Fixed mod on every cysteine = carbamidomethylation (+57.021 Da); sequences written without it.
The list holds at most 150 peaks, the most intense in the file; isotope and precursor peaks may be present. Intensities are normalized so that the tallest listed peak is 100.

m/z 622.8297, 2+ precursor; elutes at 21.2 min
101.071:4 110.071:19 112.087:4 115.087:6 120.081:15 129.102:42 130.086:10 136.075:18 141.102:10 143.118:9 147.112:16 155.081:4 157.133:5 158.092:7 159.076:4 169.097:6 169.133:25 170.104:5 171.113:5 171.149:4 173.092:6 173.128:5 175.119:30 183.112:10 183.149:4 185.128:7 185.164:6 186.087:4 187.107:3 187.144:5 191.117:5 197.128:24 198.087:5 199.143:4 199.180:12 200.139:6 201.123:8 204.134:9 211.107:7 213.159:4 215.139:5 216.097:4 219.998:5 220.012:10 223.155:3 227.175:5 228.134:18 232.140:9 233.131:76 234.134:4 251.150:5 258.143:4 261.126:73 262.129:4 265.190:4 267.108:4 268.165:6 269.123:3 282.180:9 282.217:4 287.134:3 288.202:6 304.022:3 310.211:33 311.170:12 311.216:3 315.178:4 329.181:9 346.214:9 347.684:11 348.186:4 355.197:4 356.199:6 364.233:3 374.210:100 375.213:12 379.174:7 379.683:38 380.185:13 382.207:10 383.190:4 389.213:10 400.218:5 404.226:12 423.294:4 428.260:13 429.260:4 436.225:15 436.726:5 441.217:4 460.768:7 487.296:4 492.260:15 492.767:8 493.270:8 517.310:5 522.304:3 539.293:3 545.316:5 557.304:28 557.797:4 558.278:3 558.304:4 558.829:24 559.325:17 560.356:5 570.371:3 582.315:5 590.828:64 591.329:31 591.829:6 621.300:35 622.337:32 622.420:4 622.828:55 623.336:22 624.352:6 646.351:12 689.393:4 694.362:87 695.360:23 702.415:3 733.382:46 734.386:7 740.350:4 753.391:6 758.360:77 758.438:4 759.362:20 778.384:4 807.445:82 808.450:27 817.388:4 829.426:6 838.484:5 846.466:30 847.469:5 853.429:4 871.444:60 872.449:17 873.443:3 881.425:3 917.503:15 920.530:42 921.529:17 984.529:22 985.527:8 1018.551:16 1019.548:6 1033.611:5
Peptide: M[Oxidation]LIIHEIM[Oxidation]GR
Confidence: 99%
Formula: C53H93N15O15S2
Calculated monoisotopic mass: 1243.6417 Da
Error: +2.5 ppm
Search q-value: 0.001
Order not shown by the fragments: M1-L2, H5-E6
Matched peaks:
110.071 → immonium H
112.087 → immonium R-NH3
158.092 → y1-NH3
175.119 → y1
197.128 → b2-CH4SO
232.140 → y2
233.131 → a2
234.134 → a2 13C
261.126 → b2
262.129 → b2 13C
310.211 → b3-CH4SO
311.216 → b3-CH4SO 13C
315.178 → y3-CH4SO
346.214 → a3
347.684 → y6-CH4SO^2
348.186 → y6-CH4SO^2 13C
356.199 → b3-H2O
364.233 → IIH internal
374.210 → b3
375.213 → b3 13C
379.174 → y3
379.683 → y6^2
380.185 → y6^2 13C
404.226 → y7-CH4SO^2
423.294 → b4-CH4SO
428.260 → y4-CH4SO
429.260 → y4-CH4SO 13C
436.225 → y7^2
436.726 → y7^2 13C
460.768 → y8-CH4SO^2
487.296 → b4
492.260 → y4
492.767 → y8^2
493.270 → y8^2 13C
557.304 → y5-CH4SO
558.304 → y5-CH4SO 13C
560.356 → b5-CH4SO
590.828 → precursor-CH4SO^2
591.329 → precursor-CH4SO^2 13C
591.829 → precursor-CH4SO^2 13C2
622.828 → precursor^2
689.393 → b6-CH4SO
694.362 → y6-CH4SO
695.360 → y6-CH4SO 13C
740.350 → y6-H2O
753.391 → b6
758.360 → y6
759.362 → y6 13C
807.445 → y7-CH4SO
808.450 → y7-CH4SO 13C
853.429 → y7-H2O
871.444 → y7
872.449 → y7 13C
920.530 → y8-CH4SO
921.529 → y8-CH4SO 13C
984.529 → y8
985.527 → y8 13C
1033.611 → y9-CH4SO

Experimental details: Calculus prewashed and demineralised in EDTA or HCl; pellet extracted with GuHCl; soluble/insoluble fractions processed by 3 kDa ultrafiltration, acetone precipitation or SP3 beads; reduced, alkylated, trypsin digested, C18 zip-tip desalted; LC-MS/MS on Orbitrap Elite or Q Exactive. Sample details: organism: Homo sapiens; material: ancient dental calculus; protein fraction: insoluble (GuHCl). The proteins were cleaved with trypsin.